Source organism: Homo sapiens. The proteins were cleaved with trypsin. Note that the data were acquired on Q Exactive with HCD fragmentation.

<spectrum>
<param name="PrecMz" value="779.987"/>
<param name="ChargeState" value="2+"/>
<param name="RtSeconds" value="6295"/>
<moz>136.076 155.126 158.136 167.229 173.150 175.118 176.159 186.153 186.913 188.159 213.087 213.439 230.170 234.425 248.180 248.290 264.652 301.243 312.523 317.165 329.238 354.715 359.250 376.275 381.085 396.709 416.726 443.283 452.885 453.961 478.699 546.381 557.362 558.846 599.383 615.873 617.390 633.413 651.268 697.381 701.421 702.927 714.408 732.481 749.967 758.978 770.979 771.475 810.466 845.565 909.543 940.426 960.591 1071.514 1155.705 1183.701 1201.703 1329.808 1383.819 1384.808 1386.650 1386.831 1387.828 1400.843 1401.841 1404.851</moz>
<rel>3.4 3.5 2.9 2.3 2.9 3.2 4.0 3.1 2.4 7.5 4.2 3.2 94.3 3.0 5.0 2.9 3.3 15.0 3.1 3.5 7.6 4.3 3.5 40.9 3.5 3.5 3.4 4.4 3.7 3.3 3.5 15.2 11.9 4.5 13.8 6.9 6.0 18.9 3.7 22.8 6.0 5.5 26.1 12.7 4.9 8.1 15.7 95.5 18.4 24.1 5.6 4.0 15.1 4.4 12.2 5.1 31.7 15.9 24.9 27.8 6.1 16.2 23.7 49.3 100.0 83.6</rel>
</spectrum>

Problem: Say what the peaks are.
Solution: {"parent-NH3++": 771.475, "intact tag": 230.170, "y1": 376.275, "b4": 714.408, "y6": 845.565, "b4-NH3": 697.381, "y4": 633.413, "b5-NH3": 810.466, "parent-H2O++": 770.979, "y3": 546.381, "y7": 960.591, "a1": 301.243, "b3": 599.383, "y5": 732.481, "a9": 1155.705, "b1": 329.238, "y9++": 615.873, "b6-NH3": 909.543, "b9": 1183.701, "y8++": 558.846, "b2": 443.283, "y1-NH3": 359.250}

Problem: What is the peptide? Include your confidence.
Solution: (tmt)-VNRDIVSGLK(tmt), probability 0.99

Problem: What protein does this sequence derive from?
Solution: Rho GDP-dissociation inhibitor 2 (ARHGDIB, P52566), residues 115 to 124.

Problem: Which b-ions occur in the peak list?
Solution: b1, b2, b3, b4 and b9.

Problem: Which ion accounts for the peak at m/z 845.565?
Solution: m/z 845.565 = y6; the last 6 residues (IVSGLK), charge 1+.